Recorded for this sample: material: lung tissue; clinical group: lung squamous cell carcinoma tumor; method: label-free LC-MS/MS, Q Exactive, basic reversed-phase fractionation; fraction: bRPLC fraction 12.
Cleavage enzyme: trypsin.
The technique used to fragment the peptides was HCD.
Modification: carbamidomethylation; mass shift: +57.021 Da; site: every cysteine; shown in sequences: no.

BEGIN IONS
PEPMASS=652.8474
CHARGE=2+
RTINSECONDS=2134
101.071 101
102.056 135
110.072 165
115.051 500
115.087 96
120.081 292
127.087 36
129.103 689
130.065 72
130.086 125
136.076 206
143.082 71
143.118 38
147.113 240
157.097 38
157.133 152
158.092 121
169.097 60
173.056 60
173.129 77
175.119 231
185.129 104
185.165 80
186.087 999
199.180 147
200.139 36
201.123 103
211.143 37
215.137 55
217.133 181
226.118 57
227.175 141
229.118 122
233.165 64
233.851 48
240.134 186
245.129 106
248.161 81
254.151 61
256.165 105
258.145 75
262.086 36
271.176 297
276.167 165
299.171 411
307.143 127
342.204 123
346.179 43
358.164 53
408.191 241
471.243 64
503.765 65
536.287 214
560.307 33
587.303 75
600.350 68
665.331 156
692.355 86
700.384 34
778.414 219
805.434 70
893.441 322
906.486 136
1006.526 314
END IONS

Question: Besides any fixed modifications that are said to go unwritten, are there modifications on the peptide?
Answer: Yes (carbamylation on the N-terminus).

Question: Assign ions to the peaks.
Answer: {"y1 +K": 147.113, "y2 +C": 307.143, "y3 +T": 408.191, "y4 +K": 536.287, "y5 +E": 665.331, "y6 +L": 778.414, "y7 +D": 893.441, "y8 +L": 1006.526, "y8^2+": 503.765, "y9^2+ +I": 560.307, "b1 +(+43.01)-A": 115.051, "b2 +A": 186.087, "b3 +I": 299.171, "y1-H2O": 129.103, "y1-NH3": 130.086, "a2": 158.092, "a3": 271.176, "internal AI-CO": 157.133, "internal AI": 185.129, "internal IL-CO": 199.180, "internal LD-CO": 201.123, "internal IL": 227.175, "internal LD": 229.118, "internal EK-H2O": 240.134, "internal EK": 258.145, "internal TC": 262.086, "internal ILD": 342.204, "internal DLE": 358.164, "internal LDLE": 471.243, "imm(E)": 102.056}

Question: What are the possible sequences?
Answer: (+43.01)-AAILDLEKTCK, probability 99%